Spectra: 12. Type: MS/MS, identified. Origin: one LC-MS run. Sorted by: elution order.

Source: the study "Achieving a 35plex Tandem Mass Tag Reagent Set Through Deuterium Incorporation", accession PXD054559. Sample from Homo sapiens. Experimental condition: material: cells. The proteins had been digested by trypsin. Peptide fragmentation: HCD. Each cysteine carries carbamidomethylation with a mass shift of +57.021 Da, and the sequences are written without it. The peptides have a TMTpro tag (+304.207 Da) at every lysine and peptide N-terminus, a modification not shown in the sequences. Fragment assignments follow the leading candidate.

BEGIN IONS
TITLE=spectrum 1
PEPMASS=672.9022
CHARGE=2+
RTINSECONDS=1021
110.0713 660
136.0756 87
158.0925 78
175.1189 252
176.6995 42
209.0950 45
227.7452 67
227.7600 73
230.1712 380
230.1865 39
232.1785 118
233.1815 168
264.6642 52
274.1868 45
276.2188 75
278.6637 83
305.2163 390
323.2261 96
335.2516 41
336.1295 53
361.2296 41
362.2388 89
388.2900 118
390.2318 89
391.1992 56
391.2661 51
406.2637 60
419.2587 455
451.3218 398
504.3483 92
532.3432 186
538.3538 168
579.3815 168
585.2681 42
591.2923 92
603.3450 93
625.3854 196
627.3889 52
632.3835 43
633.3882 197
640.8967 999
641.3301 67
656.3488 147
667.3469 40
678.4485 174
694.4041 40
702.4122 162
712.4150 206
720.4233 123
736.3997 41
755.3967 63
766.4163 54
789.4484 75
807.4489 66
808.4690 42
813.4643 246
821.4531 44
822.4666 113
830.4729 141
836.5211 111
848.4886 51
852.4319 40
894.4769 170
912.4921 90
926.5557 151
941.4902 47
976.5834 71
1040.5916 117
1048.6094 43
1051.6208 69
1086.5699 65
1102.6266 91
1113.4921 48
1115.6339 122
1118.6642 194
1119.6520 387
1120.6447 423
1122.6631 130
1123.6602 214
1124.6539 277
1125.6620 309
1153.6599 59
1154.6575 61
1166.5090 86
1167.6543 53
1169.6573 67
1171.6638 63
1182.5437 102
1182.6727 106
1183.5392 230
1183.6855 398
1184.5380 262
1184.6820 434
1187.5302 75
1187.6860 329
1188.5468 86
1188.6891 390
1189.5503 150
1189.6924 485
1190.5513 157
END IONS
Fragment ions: b1 419.2587 | y1 451.3218 | whole tag 305.2163 | y5 813.4643 | y4 712.4150 | b3 633.3882 | y3 625.3854 | b2 532.3432 | y2 538.3538 | b4-H2O 702.4122 | y6 926.5557 | b4 720.4233 | a2 504.3483 | b5-H2O 789.4484 | b5 807.4489 | a1 391.2661 | y4-H2O 694.4041
Match: NLTSSSK
Certainty: 0.90
Also possible: NITSSSK (0.10)

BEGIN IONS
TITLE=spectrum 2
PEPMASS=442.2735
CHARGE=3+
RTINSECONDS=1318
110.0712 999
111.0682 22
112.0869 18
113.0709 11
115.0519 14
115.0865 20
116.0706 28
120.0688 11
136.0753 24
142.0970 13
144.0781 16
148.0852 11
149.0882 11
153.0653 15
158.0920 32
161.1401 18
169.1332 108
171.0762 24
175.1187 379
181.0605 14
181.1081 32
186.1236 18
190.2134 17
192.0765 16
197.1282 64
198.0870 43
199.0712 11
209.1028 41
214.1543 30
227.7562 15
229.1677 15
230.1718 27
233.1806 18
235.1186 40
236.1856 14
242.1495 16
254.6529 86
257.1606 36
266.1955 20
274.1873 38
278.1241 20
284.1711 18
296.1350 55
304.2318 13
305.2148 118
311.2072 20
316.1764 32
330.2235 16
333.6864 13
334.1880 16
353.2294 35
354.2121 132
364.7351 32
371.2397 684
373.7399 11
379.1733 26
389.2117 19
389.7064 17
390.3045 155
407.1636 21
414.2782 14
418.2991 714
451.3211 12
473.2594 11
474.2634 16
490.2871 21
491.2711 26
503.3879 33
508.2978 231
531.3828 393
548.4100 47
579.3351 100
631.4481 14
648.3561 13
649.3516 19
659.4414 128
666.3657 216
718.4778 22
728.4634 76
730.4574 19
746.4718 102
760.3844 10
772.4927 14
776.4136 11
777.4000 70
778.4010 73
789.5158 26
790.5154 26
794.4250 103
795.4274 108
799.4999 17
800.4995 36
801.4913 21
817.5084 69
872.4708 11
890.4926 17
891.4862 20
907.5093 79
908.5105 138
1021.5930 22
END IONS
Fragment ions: H immonium 110.0712 | b1 418.2991 | y3 371.2397 | b2 531.3828 | y1 175.1187 | y4 508.2978 | y6 666.3657 | a1 390.3045 | y3-NH3 354.2121 | b3 659.4414 | whole tag 305.2148 | internal PV-CO 169.1332 | y7 794.4250 | b4 746.4718 | y5 579.3351 | y4++ 254.6529 | y8 907.5093 | b4-H2O 728.4634 | y7-NH3 777.4000 | b5 817.5084 | internal PV 197.1282 | internal SAH 296.1350 | internal AH 209.1028 | internal HP 235.1186 | y2 274.1873 | y2-NH3 257.1606 | y3-H2O 353.2294 | a2 503.3879 | y1-NH3 158.0920 | internal AH-CO 181.1081 | internal LQ-CO 214.1543 | y4-NH3 491.2711 | a5 isotope 790.5154 | a5 789.5158 | a4 718.4778 | y4-H2O 490.2871 | internal SAH-H2O 278.1241 | y3++ 186.1236 | R-NH3 immonium 112.0869 | b5-H2O 799.4999 | internal HPV 334.1880 | internal LQ 242.1495 | a3 631.4481 | y6-H2O 648.3561 | y6++ 333.6864 | y7-H2O 776.4136
Match: LLQSAHPVR
Certainty: 0.99
Also possible: none found

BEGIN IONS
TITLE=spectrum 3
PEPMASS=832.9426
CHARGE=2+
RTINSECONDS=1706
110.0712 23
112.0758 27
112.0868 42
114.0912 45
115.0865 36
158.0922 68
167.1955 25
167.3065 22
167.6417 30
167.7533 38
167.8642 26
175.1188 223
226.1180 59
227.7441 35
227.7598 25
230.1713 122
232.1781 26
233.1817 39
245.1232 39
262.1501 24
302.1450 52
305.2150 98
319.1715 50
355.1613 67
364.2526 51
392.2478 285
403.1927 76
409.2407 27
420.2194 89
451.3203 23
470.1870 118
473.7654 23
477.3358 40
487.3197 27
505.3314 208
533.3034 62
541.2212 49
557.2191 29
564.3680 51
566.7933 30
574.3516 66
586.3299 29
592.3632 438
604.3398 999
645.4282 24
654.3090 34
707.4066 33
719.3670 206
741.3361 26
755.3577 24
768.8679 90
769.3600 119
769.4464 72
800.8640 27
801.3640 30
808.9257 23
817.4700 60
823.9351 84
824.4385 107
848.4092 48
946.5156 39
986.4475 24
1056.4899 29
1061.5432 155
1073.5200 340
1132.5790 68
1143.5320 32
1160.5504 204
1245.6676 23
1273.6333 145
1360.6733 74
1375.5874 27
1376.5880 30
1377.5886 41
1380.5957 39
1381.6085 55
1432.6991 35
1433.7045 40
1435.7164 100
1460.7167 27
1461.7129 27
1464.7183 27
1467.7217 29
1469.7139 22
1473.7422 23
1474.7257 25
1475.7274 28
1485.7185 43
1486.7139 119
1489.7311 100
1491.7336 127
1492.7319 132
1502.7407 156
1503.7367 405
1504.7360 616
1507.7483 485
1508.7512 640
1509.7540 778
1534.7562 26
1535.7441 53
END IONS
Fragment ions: y6 604.3398 | b3 592.3632 | y10 1073.5200 | b1 392.2478 | y1 175.1188 | b2 505.3314 | y7 719.3670 | y11 1160.5504 | b7 1061.5432 | y12 1273.6333 | internal PQED 470.1870 | precursor-H2O++ isotope 824.4385 | whole tag 305.2150 | y4 420.2194 | precursor-H2O++ 823.9351 | y4-NH3 403.1927 | y1-NH3 158.0922 | b8 1132.5790 | internal PQE 355.1613 | b3-H2O 574.3516 | y5 533.3034 | b5 817.4700 | internal PQ 226.1180 | y3-NH3 302.1450 | a1 364.2526 | a3 564.3680 | y3 319.1715 | internal PQEDA 541.2212 | y8 848.4092 | R-NH3 immonium 112.0868 | a2 477.3358 | y2-NH3 245.1232 | b6 946.5156 | internal PQEDAL 654.3090 | y11-NH3 1143.5320 | y6-H2O 586.3299 | y10-NH3 1056.4899 | b2-H2O 487.3197 | y2 262.1501 | b9 1245.6676 | b12-NH3 1473.7422
Match: SLSPQEDALTGSR
Certainty: 0.99
Also possible: none found

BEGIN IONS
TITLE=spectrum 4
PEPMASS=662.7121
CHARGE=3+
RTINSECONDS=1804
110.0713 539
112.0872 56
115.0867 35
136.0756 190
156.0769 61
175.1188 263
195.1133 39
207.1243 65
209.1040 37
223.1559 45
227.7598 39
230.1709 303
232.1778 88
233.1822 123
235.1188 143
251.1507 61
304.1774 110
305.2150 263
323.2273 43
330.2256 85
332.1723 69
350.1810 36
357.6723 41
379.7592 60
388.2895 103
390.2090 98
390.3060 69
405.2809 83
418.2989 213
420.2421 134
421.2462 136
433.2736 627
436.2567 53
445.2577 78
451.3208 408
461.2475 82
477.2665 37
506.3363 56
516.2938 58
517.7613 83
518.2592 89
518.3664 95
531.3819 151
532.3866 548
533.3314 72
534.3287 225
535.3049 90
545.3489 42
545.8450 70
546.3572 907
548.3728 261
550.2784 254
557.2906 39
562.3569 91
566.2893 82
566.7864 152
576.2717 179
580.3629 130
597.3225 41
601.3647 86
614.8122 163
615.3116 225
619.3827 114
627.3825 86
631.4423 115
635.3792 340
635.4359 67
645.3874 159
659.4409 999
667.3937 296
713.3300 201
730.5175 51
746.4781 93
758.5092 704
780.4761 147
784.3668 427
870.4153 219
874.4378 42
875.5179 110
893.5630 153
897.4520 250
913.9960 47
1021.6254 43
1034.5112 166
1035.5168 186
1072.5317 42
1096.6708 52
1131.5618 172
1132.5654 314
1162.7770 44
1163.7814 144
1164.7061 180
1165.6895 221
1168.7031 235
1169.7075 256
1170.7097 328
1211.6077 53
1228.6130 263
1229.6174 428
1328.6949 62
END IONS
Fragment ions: b3 659.4409 | b2 546.3572 | b4 758.5092 | b1 433.2736 | H immonium 110.0713 | y8 784.3668 | whole tag 305.2150 | y1 175.1188 | y12 1228.6130 | y9 897.4520 | y12++ isotope 615.3116 | y7 713.3300 | y10 isotope 1035.5168 | y6 576.2717 | y11 1131.5618 | y10 1034.5112 | y12++ 614.8122 | a3 631.4423 | y4 390.2090 | a2 518.3664 | y10++ isotope 518.2592 | y10++ 517.7613 | a1 405.2809 | y11++ 566.2893 | internal PPHL 445.2577 | internal PPH 332.1723 | internal PPHLA 516.2938 | R-NH3 immonium 112.0872 | y12-NH3 1211.6077 | a4 730.5175 | b7++ 545.3489
Match: QLIVPPHLAHGESGAR
Certainty: 0.99
Also possible: none found

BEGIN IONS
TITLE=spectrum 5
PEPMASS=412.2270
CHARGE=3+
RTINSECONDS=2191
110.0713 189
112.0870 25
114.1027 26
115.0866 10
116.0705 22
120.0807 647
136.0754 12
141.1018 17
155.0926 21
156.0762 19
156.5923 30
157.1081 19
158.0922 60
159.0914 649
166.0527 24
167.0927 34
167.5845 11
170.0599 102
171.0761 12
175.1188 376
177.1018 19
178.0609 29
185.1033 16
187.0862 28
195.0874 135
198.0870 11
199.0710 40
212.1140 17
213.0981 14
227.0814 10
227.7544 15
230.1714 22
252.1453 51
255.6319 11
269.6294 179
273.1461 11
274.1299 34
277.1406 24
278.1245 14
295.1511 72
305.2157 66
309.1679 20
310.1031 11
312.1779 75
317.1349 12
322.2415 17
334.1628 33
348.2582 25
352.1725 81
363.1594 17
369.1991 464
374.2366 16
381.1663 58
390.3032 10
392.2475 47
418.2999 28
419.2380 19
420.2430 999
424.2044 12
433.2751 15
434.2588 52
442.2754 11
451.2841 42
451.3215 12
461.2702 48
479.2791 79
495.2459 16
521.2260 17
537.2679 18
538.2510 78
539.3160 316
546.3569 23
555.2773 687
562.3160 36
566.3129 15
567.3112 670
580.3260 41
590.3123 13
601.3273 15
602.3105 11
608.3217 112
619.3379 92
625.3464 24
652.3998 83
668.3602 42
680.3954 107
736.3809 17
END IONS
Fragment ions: b1 420.2430 | y4 555.2773 | b2 567.3112 | W immonium 159.0914 | F immonium 120.0807 | y3 369.1991 | y1 175.1188 | a2 539.3160 | H immonium 110.0713 | y4-NH3++ 269.6294 | internal GH 195.0874 | b3 680.3954 | a3 652.3998 | y3-NH3 352.1725 | y4-NH3 538.2510 | y2 312.1779 | y2-NH3 295.1511 | whole tag 305.2157 | y1-NH3 158.0922 | internal WGH 381.1663 | a1 392.2475 | y5 668.3602 | internal GH-CO 167.0927 | y2++ 156.5923 | R-NH3 immonium 112.0870 | y1-H2O 157.1081 | y4-H2O 537.2679 | y3++ 185.1033
Match: DFIWGHR
Certainty: 0.99
Also possible: none found

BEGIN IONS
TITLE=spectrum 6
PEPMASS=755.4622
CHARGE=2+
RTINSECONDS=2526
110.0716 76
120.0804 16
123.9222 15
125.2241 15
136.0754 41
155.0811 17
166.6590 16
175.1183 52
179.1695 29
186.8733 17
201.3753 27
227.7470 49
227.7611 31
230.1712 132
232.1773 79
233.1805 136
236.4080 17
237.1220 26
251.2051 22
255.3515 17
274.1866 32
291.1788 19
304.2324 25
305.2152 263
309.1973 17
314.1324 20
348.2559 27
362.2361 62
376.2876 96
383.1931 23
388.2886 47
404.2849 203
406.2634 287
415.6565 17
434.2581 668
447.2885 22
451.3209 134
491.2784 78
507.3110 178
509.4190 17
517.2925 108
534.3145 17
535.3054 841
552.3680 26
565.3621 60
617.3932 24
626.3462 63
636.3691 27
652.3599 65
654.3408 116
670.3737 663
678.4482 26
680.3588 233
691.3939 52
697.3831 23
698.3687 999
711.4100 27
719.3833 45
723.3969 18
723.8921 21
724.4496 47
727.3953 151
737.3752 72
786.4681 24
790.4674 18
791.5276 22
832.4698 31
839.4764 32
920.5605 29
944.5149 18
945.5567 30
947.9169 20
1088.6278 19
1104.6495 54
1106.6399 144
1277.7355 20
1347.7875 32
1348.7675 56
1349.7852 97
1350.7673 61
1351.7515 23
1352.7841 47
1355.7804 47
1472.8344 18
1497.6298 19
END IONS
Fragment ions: b1 406.2634 | whole tag 305.2152 | y1 451.3209 | y2 565.3621 | y7 1104.6495 | a4 691.3939 | b4 719.3833 | b5 832.4698 | b6 945.5567 | y5 920.5605 | y3 678.4482 | y4 791.5276
Match: TPSELINK
Certainty: 0.90
Also possible: none found

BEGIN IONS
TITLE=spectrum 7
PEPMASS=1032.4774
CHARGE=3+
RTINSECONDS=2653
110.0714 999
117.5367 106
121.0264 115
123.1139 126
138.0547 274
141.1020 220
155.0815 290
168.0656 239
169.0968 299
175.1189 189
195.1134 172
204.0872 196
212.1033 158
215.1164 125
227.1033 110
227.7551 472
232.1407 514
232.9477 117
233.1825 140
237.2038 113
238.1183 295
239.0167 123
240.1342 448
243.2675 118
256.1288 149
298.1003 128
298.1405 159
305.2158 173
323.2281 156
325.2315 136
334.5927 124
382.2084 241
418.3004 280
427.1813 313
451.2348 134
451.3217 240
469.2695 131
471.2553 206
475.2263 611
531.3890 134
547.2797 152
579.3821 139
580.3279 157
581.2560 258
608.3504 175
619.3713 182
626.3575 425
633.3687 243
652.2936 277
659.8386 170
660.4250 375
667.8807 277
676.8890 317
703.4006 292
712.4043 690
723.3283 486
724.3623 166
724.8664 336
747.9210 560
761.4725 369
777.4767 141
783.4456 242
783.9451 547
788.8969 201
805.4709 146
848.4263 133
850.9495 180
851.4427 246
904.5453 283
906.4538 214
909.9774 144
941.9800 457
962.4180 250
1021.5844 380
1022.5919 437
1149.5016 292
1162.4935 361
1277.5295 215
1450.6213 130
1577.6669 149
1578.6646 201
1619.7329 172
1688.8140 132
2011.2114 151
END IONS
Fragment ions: H immonium 110.0714 | y5 475.2263 | y2 232.1407 | b6 isotope 1022.5919 | b6 1021.5844 | b3 660.4250 | b4 761.4725 | y12 1162.4935 | y5++ 238.1183 | b1 418.3004 | y10 962.4180 | y13 1277.5295 | y17 isotope 1578.6646 | y1 175.1189 | whole tag 305.2158 | b8++ 659.8386 | b9++ 724.3623 | y17 1577.6669 | b2 531.3890 | y2-NH3 215.1164
Match: LLETPYHCEAGAATDAEATEADGADGR
Certainty: 0.99
Also possible: none found

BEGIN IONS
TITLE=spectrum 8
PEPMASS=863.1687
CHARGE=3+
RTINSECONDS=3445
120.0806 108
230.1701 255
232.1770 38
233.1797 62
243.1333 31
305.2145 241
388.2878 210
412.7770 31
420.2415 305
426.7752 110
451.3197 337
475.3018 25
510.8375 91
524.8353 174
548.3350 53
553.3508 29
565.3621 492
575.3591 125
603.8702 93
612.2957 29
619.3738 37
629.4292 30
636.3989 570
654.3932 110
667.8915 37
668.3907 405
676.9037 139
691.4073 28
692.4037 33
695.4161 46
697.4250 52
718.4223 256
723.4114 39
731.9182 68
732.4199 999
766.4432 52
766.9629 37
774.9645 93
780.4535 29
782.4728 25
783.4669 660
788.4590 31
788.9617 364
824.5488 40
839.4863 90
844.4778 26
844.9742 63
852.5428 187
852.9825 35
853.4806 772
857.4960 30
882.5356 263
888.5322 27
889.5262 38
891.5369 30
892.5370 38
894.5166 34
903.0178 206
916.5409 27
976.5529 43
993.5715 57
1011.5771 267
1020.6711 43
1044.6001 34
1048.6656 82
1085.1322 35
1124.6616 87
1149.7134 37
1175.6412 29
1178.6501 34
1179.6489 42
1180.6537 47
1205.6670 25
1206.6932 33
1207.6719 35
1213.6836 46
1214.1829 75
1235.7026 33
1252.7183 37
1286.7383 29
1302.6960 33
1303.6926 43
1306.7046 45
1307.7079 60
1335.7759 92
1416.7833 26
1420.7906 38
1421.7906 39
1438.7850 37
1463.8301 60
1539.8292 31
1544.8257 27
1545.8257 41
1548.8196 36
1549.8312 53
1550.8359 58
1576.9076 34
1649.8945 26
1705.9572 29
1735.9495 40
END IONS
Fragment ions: b8++ 732.4199 | b10++ 853.4806 | y4 783.4669 | y3 636.3989 | y2 565.3621 | b7++ 668.3907 | b9++ 788.9617 | y1 451.3197 | b1 420.2415 | y6 1011.5771 | y5 882.5356 | whole tag 305.2145 | b11++ 903.0178 | b2 852.5428 | b4++ 524.8353 | b5++ 575.3591 | b2++ 426.7752 | F immonium 120.0806 | b6++ 603.8702 | b7 1335.7759 | y7 1124.6616 | b4 1048.6656 | b10-NH3++ 844.9742 | b8 1463.8301 | y6-H2O 993.5715 | y2-NH3 548.3350 | y4-NH3 766.4432 | a4 1020.6711 | b12++ 976.5529 | y13 1735.9495 | a2 824.5488 | b8-H2O++ 723.4114 | y10 1438.7850 | b5 1149.7134 | y3-NH3 619.3738 | y8 1252.7183 | b9 1576.9076 | y8-NH3 1235.7026 | y11 1539.8292 | internal IE 243.1333 | internal KPV 629.4292 | precursor-NH3+++ 857.4960 | b9-NH3++ 780.4535 | internal PVTGEQ 612.2957 | b10 1705.9572 | b10-H2O++ 844.4778 | b3++ 475.3018
Match: DKPVTGEQIEVFANK
Certainty: 0.99
Also possible: none found

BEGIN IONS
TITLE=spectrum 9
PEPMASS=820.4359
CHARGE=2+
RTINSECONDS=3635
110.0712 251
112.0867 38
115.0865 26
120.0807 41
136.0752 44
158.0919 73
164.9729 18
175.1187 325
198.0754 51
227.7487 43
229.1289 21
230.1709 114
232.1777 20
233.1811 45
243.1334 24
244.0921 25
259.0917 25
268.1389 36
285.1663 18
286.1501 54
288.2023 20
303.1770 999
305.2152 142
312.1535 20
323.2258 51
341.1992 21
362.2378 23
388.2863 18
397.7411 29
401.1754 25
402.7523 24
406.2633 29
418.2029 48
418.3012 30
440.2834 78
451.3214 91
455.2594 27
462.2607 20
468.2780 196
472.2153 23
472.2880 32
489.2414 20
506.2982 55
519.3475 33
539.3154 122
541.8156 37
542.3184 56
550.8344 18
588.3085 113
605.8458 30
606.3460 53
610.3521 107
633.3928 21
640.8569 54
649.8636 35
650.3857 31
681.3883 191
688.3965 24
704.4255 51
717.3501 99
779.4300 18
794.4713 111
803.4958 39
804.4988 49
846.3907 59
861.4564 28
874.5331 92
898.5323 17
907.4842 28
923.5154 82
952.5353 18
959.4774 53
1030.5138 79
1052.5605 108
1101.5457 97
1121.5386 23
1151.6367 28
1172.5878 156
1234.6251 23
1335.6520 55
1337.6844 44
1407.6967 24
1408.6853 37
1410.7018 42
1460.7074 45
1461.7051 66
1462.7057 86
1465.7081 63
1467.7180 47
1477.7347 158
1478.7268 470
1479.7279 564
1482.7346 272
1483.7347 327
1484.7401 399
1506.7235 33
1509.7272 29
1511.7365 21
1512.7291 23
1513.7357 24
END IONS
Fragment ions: y3 303.1770 | y1 175.1187 | b1 468.2780 | b4 681.3883 | y12 1172.5878 | whole tag 305.2152 | b2 539.3154 | y6 588.3085 | b5 794.4713 | b7 1052.5605 | b3 610.3521 | y7 717.3501 | y11 1101.5457 | b6 923.5154 | y10 1030.5138 | a1 440.2834 | y1-NH3 158.0919 | y8 846.3907 | y3-NH3 286.1501 | y9 959.4774 | y4 418.2029 | Y immonium 136.0752 | b10 1337.6844 | R-NH3 immonium 112.0867 | b8 1151.6367 | internal EE 259.0917 | y4-NH3 401.1754 | internal ADG 244.0921 | internal LE 243.1334 | y5-NH3 472.2153 | y2-NH3 229.1289 | y5 489.2414 | y3-H2O 285.1663
Match: YAAALEEVADGAR
Certainty: 0.99
Also possible: none found
Likely co-fragmented peptide: TIMEQFNPSLR, charge 2, m/z 820.45; its peaks: y2 288.2023 | y4 472.2880 | b2 519.3475 | b3 650.3857 | b4 779.4300 | y7 861.4564 | b5 907.4842 | y9 1121.5386 | y10 1234.6251

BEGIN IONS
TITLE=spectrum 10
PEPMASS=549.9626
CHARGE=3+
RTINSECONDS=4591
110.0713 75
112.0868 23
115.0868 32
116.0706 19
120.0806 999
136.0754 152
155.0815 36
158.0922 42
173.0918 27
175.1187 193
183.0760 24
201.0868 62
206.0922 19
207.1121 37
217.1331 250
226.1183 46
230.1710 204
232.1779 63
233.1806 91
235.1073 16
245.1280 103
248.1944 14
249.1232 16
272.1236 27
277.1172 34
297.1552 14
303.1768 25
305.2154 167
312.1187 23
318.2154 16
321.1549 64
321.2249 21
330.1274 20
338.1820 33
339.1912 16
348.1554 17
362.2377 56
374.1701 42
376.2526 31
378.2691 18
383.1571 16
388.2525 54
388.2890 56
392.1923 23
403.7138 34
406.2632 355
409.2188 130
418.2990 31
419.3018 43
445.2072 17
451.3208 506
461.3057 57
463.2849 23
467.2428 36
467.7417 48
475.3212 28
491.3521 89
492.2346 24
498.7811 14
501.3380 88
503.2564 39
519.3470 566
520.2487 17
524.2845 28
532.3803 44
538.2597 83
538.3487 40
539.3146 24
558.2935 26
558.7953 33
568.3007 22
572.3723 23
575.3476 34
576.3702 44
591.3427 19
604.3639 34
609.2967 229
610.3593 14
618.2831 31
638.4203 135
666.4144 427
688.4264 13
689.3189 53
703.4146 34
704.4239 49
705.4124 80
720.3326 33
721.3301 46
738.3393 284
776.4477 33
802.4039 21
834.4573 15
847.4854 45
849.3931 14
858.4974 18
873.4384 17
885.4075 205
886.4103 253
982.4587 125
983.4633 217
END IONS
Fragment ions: F immonium 120.0806 | b2 519.3470 | b3 666.4144 | b1 406.2632 | y6 738.3393 | internal FP-CO 217.1331 | y5 609.2967 | y7 885.4075 | y1 175.1187 | whole tag 305.2154 | Y immonium 136.0754 | a3 638.4203 | y3 409.2188 | y8 982.4587 | internal FP 245.1280 | a2 491.3521 | b2-H2O 501.3380 | y4 538.2597 | y2-NH3 321.1549 | internal EA 201.0868 | y1-NH3 158.0922 | internal PFE 374.1701 | internal AY-CO 207.1121 | internal FE 277.1172 | y2 338.1820 | y6-H2O 720.3326 | internal EA-CO 173.0918 | internal AEA 272.1236 | internal EA-H2O 183.0760 | R-NH3 immonium 112.0868 | internal EAE-H2O 312.1187 | y3-NH3 392.1923 | internal EAE 330.1274 | a1 378.2691 | y4-H2O 520.2487 | internal PFEA 445.2072 | internal FEA 348.1554 | internal AY 235.1073 | internal FE-CO 249.1232
Match: TLFPFEAEAYR
Certainty: 0.99
Also possible: none found

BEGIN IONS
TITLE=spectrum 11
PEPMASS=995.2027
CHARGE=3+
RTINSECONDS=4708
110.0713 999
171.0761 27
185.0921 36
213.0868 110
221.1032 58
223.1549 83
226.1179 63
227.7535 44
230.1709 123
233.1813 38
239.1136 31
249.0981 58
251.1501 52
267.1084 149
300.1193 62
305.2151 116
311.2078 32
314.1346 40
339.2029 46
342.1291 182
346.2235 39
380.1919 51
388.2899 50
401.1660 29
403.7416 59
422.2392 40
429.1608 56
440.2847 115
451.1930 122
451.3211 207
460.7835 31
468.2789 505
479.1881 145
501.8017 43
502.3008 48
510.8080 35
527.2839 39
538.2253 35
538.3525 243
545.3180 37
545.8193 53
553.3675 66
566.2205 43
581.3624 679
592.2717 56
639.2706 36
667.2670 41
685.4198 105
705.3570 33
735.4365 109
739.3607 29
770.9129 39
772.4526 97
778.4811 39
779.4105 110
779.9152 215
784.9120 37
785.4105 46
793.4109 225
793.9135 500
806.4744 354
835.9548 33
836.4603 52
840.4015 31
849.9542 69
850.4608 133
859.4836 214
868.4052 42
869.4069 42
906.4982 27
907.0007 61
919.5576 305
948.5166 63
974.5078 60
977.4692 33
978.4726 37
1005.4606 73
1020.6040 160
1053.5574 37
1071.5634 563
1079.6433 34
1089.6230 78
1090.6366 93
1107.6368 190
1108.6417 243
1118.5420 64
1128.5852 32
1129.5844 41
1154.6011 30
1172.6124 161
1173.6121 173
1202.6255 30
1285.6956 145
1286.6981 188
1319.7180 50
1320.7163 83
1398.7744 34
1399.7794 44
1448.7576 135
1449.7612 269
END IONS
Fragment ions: H immonium 110.0713 | b2 581.3624 | y7 1071.5634 | b1 468.2789 | b5 806.4744 | b6 919.5576 | y2 538.3525 | b8 isotope 1108.6417 | b12++ 793.4109 | y5 859.4836 | y1 451.3211 | b8 1107.6368 | y9 isotope 1286.6981 | internal PDE 342.1291 | y8 isotope 1173.6121 | y8 1172.6124 | b7 1020.6040 | internal EH 267.1084 | y9 1285.6956 | internal PDEH 479.1881 | b11 1448.7576 | b13++ isotope 850.4608 | whole tag 305.2151 | a1 440.2847 | internal PD 213.0868 | b4 735.4365 | y3 685.4198 | y4 772.4526 | internal HI-CO 223.1549 | b8-H2O 1089.6230 | b13++ 849.9542 | a2 553.3675 | internal PGA 226.1179 | internal SPD 300.1193 | y6 974.5078 | internal EH-H2O 249.0981 | internal PDEHI 592.2717 | internal SPDE 429.1608 | internal HI 251.1501 | internal EHI 380.1919 | b10 1319.7180 | internal LPGA 339.2029 | y10 isotope 1399.7794 | internal TPD 314.1346 | y7-H2O++ 527.2839 | a5 778.4811 | y7-H2O 1053.5574 | internal SP 185.0921 | y10 1398.7744 | a8 1079.6433 | internal PDEHIL 705.3570 | internal EH-CO 239.1136 | y8-H2O 1154.6011 | internal TSPD 401.1660 | b14++ 906.4982
Match: YLPGAITSPDEHILTPDSSFSK
Certainty: 0.99
Also possible: none found

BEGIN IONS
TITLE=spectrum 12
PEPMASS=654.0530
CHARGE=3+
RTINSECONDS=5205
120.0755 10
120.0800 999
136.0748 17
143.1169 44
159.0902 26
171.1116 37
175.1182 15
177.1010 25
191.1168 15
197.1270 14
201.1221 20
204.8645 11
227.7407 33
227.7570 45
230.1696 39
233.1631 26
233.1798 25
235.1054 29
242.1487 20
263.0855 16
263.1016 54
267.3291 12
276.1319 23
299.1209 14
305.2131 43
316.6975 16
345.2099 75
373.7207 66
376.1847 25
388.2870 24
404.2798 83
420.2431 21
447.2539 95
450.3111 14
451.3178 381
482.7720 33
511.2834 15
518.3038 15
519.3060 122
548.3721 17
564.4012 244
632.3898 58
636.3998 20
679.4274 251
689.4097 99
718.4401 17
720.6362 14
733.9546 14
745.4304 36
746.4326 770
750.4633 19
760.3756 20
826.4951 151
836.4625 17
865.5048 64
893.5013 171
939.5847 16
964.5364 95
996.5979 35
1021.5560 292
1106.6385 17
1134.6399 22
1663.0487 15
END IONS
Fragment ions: F immonium 120.0800 | b5 746.4326 | y1 451.3178 | b8 1021.5560 | y3 679.4274 | y2 564.4012 | b6 893.5013 | y4 826.4951 | b2 519.3060 | b4 689.4097 | b7 964.5364 | b1 404.2798 | a6 865.5048 | b3 632.3898 | internal FD 263.1016 | internal LG-CO 143.1169 | whole tag 305.2131 | internal LG 171.1116 | y6 996.5979 | internal FD-CO 235.1054 | internal LFD 376.1847 | internal GFA 276.1319 | b9 1134.6399 | internal AGL 242.1487 | a9 1106.6385 | a5 718.4401 | y5 939.5847
Match: VDLGGFAGLFDLK
Certainty: 0.99
Also possible: none found